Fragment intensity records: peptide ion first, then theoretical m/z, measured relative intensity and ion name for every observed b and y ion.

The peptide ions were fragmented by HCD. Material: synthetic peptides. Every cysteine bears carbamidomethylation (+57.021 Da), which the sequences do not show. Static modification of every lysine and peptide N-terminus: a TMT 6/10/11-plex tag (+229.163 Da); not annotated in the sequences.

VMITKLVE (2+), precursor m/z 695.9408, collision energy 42
[148.060,20] "y1+", [329.239,999] "b1+", [460.279,959] "b2+", [516.338,719] "b5++"
[572.880,460] "b6++", [573.363,659] "b3+", [622.414,150] "b7++", [674.411,330] "b4+"
[717.471,180] "y4+", [818.518,260] "y5+", [931.603,160] "y6+", [1062.643,260] "y7+"

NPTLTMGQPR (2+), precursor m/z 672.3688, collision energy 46
[175.119,330] "y1+", [272.172,460] "y2+", [344.213,999] "b1+", [400.230,40] "y3+"
[441.266,100] "b2+", [457.252,170] "y4+", [542.314,400] "b3+", [588.292,150] "y5+"
[655.398,300] "b4+", [689.340,140] "y6+", [756.445,250] "b5+", [802.424,120] "y7+"
[887.486,40] "b6+", [903.472,90] "y8+", [944.507,50] "b7+", [1000.524,220] "y9+"

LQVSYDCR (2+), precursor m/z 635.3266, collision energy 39
[175.119,110] "y1+", [335.150,999] "y2+", [343.254,180] "b1+", [450.177,20] "y3+"
[471.313,250] "b2+", [570.381,110] "b3+", [613.240,10] "y4+", [657.413,110] "b4+"
[700.272,40] "y5+", [799.340,30] "y6+", [820.477,20] "b5+", [927.399,40] "y7+"
[935.504,170] "b6+", [1095.534,20] "b7+"

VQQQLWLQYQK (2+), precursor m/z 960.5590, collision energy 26
[329.239,779] "b1+", [376.276,669] "y1+", [457.297,559] "b2+", [504.334,539] "y2+"
[585.356,400] "b3+", [667.398,759] "y3+", [713.414,719] "b4+", [795.456,789] "y4+"
[796.443,150] "y10++", [826.498,999] "b5+", [908.540,819] "y5+", [1012.578,759] "b6+"
[1094.620,899] "y6+", [1125.662,619] "b7+", [1207.704,460] "y7+", [1253.720,509] "b8+"
[1335.762,320] "y8+", [1416.784,270] "b9+", [1463.821,290] "y9+", [1544.842,230] "b10+"
[1591.879,410] "y10+"

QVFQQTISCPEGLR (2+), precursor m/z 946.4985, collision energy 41
[175.119,370] "y1+", [288.203,20] "y2+", [345.224,300] "y3+", [358.229,999] "b1+"
[457.297,410] "b2+", [474.267,10] "y4+", [571.320,160] "y5+", [604.366,230] "b3+"
[731.350,50] "y6+", [732.424,170] "b4+", [818.383,80] "y7+", [860.483,100] "b5+"
[931.467,50] "y8+", [961.530,60] "b6+", [1032.514,50] "y9+", [1074.615,20] "b7+"
[1160.573,30] "y10+", [1288.631,30] "y11+", [1435.700,40] "y12+", [1534.768,20] "y13+"

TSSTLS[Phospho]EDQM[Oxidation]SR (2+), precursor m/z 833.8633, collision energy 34
[175.119,719] "y1+", [262.151,350] "y2+", [331.218,839] "b1+", [409.186,100] "y3+"
[418.250,390] "b2+", [505.282,420] "b3+", [537.245,999] "y4+", [606.330,659] "b4+"
[652.272,230] "y5+", [719.414,460] "b5+", [781.315,170] "y6+", [1130.482,90] "b8+"
[1258.540,70] "b9+"

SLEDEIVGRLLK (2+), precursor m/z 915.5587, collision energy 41
[317.202,549] "b1+", [376.276,999] "y1+", [430.286,190] "b2+", [489.360,420] "y2+"
[514.363,160] "y7++", [559.329,300] "b3+", [578.884,490] "y8++", [602.444,240] "y3+"
[614.840,330] "b9++", [674.356,859] "b4+", [803.398,749] "b5+", [815.566,210] "y5+"
[914.635,180] "y6+", [916.482,450] "b6+", [1015.551,360] "b7+", [1027.719,210] "y7+"
[1156.761,669] "y8+", [1271.788,300] "y9+", [1400.831,260] "y10+", [1513.915,200] "y11+"

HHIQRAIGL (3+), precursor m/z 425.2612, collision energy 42
[132.102,200] "y1+", [184.118,30] "b1++", [189.123,70] "y2+", [252.648,110] "b2++"
[309.190,30] "b3++", [367.229,999] "b1+", [373.219,50] "b4++", [451.270,140] "b5++"
[486.788,40] "b6++", [504.288,320] "b2+", [529.346,90] "y5+", [617.372,80] "b3+"
[657.404,370] "y6+", [745.431,30] "b4+", [770.488,170] "y7+", [907.547,30] "y8+"

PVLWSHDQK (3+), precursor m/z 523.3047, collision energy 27
[376.276,370] "y1+", [378.714,959] "y4++", [422.230,390] "y5++", [426.291,100] "b2+"
[475.276,410] "b6++", [504.334,709] "y2+", [515.269,170] "y6++", [532.790,999] "b7++"
[539.375,370] "b3+", [571.811,60] "y7++", [596.819,240] "b8++", [619.361,979] "y3+"
[725.455,230] "b4+", [756.420,130] "y4+", [812.487,500] "b5+", [843.452,100] "y5+"

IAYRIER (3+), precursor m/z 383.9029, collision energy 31
[175.119,739] "y1+", [209.126,50] "y3++", [287.177,40] "y4++", [304.162,330] "y2+"
[343.254,430] "b1+", [367.232,500] "b4++", [368.709,50] "y5++", [404.227,340] "y6++"
[414.291,999] "b2+", [417.246,649] "y3+", [423.774,90] "b5++", [488.295,390] "b6++"
[577.355,240] "b3+", [736.410,10] "y5+", [807.447,50] "y6+"

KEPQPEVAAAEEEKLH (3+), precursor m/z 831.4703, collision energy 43
[156.077,430] "y1+", [269.161,60] "y2+", [294.218,80] "b1++", [358.739,410] "b2++"
[378.234,10] "y4++", [407.265,230] "b3++", [471.295,969] "b4++", [519.821,100] "b5++"
[542.795,10] "y7++", [584.342,999] "b6++", [587.428,300] "b1+", [626.419,110] "y3+"
[633.877,290] "b7++", [669.395,180] "b8++", [704.914,90] "b9++", [716.471,300] "b2+"
[740.432,40] "b10++", [755.461,100] "y4+", [804.953,30] "b11++", [813.523,50] "b3+"
[869.475,20] "b12++", [884.504,70] "y5+", [941.582,180] "b4+", [1013.547,80] "y6+"
[1084.584,70] "y7+", [1155.621,70] "y8+", [1167.677,60] "b6+", [1226.658,60] "y9+"
[1266.746,20] "b7+", [1325.726,20] "y10+", [1337.783,30] "b8+", [1551.822,20] "y12+"